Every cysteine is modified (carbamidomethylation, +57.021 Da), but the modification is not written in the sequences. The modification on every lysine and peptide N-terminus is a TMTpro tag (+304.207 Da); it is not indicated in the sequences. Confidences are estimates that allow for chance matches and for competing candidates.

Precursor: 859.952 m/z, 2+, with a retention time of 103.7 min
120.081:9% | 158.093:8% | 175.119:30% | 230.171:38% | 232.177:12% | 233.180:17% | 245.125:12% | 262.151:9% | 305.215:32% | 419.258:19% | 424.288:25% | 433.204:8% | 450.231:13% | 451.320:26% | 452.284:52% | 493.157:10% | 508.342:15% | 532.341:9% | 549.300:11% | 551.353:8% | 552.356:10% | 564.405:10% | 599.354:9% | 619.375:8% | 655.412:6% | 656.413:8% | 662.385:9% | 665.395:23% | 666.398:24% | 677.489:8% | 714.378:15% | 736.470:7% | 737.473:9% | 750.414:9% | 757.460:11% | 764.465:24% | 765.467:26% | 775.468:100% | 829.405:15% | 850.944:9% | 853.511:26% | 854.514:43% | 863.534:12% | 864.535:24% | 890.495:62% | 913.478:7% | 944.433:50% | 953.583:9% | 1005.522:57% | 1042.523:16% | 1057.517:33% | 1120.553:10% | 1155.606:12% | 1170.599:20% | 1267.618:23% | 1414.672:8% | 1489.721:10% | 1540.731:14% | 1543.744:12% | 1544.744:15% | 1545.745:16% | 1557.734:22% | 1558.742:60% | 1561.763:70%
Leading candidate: FFDDDLLVSTSR
Estimated confidence: high, 99%
Runners-up: none
Mods: only the fixed ones
Elemental formula: C71[13C]7H120N16[15N]2O25
Explained intensity: 48%
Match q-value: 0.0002
Source protein: Retinal rod rhodopsin-sensitive cGMP 3',5'-cyclic phosphodiesterase subunit delta (PDE6D, O43924)
Taxon: Homo sapiens
Order not fixed by the main ion series: S9-T10
Marked peaks: y1 175.119 | y2 262.151 | y4 450.231 | y5 549.300 | y6 662.385 | y7 775.468 | y8 890.495 | y9 1005.522 | y10 1120.553 | y11 1267.618 | b1 452.284 | b2 599.354 | b3 714.378 | b4 829.405 | b5 944.433 | b6 1057.517 | b7 1170.599 | y1-NH3 158.093 | y2-NH3 245.125 | y4-NH3 433.204 | y7-H2O 757.460 | a1 424.288 | prec-H2O²⁺ 850.944 | internal FDDD 493.157 | imm(F) 120.081 | cleaved tag 305.215
Probably mixed in: FVNVVPTFGK (2+, m/z 858.52): y1 451.320 | y2 508.342 | b2 551.353 | y3 655.412 | b3 665.395 | b4 764.465 | y5 853.511 | b5 863.534

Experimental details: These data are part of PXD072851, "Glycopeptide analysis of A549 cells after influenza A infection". Conditions of this sample: organism: Homo sapiens; influenza A virus; strain: A549; material: cells; fraction: F13. The proteins had been digested by trypsin. Fragment ions were generated by HCD.